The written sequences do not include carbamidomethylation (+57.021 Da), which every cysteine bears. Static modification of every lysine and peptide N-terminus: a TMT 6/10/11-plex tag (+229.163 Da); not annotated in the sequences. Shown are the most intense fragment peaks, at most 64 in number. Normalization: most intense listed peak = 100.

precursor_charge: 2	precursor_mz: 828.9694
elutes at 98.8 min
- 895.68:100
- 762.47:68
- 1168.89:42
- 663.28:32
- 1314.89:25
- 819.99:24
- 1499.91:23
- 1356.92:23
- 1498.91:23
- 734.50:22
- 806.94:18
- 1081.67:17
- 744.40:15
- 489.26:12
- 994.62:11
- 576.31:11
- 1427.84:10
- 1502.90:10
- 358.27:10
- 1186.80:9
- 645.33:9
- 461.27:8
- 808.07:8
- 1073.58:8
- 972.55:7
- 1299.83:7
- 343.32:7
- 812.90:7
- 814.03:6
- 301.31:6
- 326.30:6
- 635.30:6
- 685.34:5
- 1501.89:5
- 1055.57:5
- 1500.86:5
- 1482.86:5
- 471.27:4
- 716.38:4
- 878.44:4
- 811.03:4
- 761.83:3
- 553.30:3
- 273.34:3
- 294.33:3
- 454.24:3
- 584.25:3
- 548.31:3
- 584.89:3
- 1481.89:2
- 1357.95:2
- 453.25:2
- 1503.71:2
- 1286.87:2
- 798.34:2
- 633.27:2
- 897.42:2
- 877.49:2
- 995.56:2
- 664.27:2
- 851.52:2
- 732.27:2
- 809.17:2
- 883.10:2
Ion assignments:
- 895.68: y8
- 762.47: b6
- 1168.89: y11
- 663.28: b5
- 1314.89: b11
- 819.99: precursor-H2O²⁺
- 1356.92: y13
- 734.50: a6
- 1081.67: y10
- 744.40: b6-H2O
- 489.26: b3
- 994.62: y9
- 576.31: b4
- 358.27: b2
- 1186.80: b10
- 645.33: b5-H2O
- 461.27: a3
- 1073.58: b9
- 972.55: b8
- 1299.83: y12
- 343.32: y3
- 301.31: b1
- 326.30: y3-NH3
- 635.30: a5
- 685.34: y6
- 1055.57: b9-H2O
- 1482.86: b13
- 273.34: a1
- 454.24: y4-NH3
- 584.25: y5
- 548.31: a4
- 584.89: y11²⁺
- 1357.95: y13 M+1
- 453.25: y4-H2O
- 1286.87: a11
- 995.56: y9 M+1
- 664.27: b5 M+1
Leading candidate: AGMSSVPLTIQPAR
Conf.: secure, 99%
Mods: only the fixed ones
Molecular formula: C69[13C]4H126N19[15N]O21S
Bond coverage: 11 of 13
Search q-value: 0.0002
Neutral mass: 1655.924 Da
Order taken from the database: P7-L8, P12-A13

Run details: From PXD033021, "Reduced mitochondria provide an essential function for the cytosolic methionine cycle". Sampled organism(s): Paratrimastix pyriformis. Digestion protease: trypsin. Mass spectrometer Orbitrap Fusion, fragmentation CID. Fragment masses are of low resolution, good to about 0.5 m/z.